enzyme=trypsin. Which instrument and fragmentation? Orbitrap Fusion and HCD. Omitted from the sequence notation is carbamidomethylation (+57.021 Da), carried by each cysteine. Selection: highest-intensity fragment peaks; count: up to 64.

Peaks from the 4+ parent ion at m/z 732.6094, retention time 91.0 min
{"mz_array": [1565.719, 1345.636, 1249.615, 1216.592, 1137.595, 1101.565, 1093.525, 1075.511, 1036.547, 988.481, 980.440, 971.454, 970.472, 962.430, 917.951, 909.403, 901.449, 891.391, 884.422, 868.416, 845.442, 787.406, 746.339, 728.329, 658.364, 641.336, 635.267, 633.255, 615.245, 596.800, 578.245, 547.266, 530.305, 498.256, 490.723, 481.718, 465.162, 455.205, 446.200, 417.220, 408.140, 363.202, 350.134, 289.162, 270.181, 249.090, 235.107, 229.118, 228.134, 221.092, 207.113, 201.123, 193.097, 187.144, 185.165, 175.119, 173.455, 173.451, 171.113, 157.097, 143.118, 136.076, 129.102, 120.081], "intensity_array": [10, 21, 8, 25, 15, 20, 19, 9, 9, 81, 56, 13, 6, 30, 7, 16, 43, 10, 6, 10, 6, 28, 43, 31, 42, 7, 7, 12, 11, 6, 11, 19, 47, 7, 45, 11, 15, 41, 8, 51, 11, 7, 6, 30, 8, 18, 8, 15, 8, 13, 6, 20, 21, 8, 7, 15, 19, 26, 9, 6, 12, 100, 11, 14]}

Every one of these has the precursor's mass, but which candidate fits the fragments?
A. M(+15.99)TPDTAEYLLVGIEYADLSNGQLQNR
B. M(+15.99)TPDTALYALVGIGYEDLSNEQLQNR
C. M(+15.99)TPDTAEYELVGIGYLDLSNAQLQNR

It is B, M(+15.99)TPDTALYALVGIGYEDLSNEQLQNR. b and y ion matches: 7 for A, 21 for B and 7 for C.

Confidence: 0.99
Assignments:
imm Y 136.076
y8 988.481
b9 980.440
y3 417.220
y4 530.305
b7 746.339
y7 901.449
y5 658.364
b7-H2O 728.329
y2 289.162
b9-H2O 962.430
y6 787.406
y10 1216.592
internal GY-CO 193.097
y11 1345.636
y9 1101.565
internal LS 201.123
b10 1093.525
b2 249.090
b8 909.403
y1 175.119
internal GYED 465.162
internal DL 229.118
y8-NH3 971.454
internal GY 221.092
b6 633.255
internal GI-CO 143.118
b6-H2O 615.245
internal VG-CO 129.102
internal YED 408.140
y13 1565.719
y15²⁺ 868.416
b8-H2O 891.391
internal GI 171.113
b10-H2O 1075.511
internal YA 235.107
b12 1249.615
internal GIG 228.134
internal LVG 270.181
y5-NH3 641.336
y16²⁺ 917.951
internal PDTAL 498.256
y7-NH3 884.422
internal VG 157.097
internal GYE 350.134
y8-H2O 970.472
internal YA-CO 207.113